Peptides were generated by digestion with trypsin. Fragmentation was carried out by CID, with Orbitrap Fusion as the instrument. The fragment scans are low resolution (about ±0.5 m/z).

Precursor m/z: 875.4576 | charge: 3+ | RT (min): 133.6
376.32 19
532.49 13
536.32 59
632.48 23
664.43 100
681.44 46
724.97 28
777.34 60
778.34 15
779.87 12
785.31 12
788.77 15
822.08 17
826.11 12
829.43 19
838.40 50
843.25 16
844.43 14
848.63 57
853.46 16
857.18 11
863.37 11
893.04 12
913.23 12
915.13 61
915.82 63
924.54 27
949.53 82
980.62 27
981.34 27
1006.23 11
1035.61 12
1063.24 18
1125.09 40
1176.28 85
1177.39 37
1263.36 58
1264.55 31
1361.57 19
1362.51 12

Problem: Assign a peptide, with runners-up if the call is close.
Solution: (tmt)-SESTDSLGGLSPSEVTAIQC(cam)K(tmt)
P(correct): 99%

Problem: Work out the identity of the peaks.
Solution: 376.32 is y(1); 536.32 is y(2); 632.48 is b(11)^2; 664.43 is y(3); 681.44 is y(10)^2; 724.97 is y(11)^2; 777.34 is y(4); 778.34 is y(4)+i; 779.87 is b(14)-H2O^2; 788.77 is b(14)^2; 829.43 is b(15)-H2O^2 or y(14)-H2O^2; 838.40 is y(14)^2 or b(15)^2; 848.63 is y(5); 924.54 is b(17)^2; 949.53 is y(6); 981.34 is b(18)^2; 1006.23 is b(8); 1063.24 is b(9); 1125.09 is b(20)^2; 1176.28 is b(10); 1263.36 is b(11); 1361.57 is y(10); 1362.51 is y(10)+i

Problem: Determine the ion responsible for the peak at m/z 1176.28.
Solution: For m/z 1176.28, the assignment is b(10): the first 10 residues (SESTDSLGGL), charge 1+.

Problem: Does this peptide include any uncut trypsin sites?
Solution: None were missed.